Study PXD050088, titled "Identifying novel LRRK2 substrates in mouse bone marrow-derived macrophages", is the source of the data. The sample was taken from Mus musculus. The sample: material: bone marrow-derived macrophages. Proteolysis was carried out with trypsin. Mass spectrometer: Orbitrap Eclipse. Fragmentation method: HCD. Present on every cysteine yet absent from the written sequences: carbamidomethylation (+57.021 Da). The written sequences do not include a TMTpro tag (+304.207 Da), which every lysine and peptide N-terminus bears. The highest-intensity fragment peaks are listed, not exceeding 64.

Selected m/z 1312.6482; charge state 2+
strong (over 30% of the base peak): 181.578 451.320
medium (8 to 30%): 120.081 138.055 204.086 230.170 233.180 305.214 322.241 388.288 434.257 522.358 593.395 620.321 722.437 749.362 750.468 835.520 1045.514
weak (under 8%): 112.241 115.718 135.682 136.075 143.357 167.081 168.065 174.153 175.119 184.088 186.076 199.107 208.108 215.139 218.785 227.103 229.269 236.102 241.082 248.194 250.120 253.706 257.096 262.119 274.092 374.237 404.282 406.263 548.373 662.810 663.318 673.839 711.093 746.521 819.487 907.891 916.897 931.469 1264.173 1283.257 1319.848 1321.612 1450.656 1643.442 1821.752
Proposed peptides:
- EADES(ph)LNFEEQILEAAK - 99%
Mass error: -3.7 ppm; Share of listed intensity explained: 35%; Backbone bonds with an ion: 8 of 16; Residues whose order the peaks leave open: A2-D3, S5-I12
Annotated peaks: 451.320 -> y1+, 522.358 -> y2+, 593.395 -> y3+, 722.437 -> y4+, 835.520 -> y5+, 434.257 -> b1+, 620.321 -> b3+, 749.362 -> b4+, 931.469 -> b6-H3PO4+, 1045.514 -> b7-H3PO4+, 1321.612 -> b9-H3PO4+, 1450.656 -> b10-H3PO4+, 406.263 -> a1+, 120.081 -> immonium F, 305.214 -> whole tag